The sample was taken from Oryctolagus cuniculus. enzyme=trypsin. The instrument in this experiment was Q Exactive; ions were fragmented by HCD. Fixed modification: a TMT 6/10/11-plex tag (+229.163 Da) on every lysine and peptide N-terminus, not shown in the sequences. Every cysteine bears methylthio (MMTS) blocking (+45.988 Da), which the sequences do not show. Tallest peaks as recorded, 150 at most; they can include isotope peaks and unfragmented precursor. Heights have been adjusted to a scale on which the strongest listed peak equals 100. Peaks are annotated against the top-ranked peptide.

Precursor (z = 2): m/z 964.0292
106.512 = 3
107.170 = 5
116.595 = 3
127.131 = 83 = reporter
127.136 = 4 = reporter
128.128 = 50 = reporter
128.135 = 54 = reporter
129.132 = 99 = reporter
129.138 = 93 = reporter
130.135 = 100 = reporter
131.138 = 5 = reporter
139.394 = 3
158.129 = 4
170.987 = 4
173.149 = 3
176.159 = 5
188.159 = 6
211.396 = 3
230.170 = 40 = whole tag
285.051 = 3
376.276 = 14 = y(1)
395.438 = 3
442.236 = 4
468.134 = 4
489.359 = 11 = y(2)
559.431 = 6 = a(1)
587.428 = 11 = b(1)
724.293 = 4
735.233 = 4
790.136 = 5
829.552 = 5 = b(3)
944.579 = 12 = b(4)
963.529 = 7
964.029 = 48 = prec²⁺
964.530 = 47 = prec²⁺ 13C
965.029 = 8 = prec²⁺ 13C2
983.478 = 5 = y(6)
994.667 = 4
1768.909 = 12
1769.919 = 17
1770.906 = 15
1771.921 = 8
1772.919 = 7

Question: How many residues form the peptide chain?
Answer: 10 residues.

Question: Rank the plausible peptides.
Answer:
1. KLEDECSELK | 0.99

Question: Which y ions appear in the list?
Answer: y1, y2 and y6.